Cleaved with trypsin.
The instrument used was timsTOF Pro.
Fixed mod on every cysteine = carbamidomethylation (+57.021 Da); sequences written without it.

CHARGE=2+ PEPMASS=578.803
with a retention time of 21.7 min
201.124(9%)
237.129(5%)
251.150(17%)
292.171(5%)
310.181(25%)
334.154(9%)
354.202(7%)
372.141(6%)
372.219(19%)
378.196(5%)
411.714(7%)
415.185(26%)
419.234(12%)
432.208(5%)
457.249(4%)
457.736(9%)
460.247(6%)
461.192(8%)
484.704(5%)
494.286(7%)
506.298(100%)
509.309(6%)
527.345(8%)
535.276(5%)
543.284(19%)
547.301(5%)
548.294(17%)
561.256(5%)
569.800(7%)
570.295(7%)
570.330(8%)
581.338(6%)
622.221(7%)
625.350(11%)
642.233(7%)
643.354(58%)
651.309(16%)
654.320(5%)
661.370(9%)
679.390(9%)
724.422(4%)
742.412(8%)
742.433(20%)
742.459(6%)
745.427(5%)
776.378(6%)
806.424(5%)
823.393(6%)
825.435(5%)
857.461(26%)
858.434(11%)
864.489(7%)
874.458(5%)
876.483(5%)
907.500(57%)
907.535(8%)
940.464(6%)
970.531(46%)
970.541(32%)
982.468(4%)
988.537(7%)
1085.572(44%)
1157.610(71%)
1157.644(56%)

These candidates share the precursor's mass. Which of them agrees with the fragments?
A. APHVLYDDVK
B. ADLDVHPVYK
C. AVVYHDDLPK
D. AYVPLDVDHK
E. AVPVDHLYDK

Answer: B, ADLDVHPVYK. Matching the b and y ions to the spectrum gives 2 for A, 10 for B, 3 for C, 2 for D and 2 for E.

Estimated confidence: high
Annotation: 310.181 y2, 415.185 b4, 506.298 y4, 543.284 y9^2+, 569.800 precursor-H2O^2+, 570.295 precursor-NH3^2+, 643.354 y5, 651.309 b6, 742.433 y6, 857.461 y7, 970.531 y8, 1085.572 y9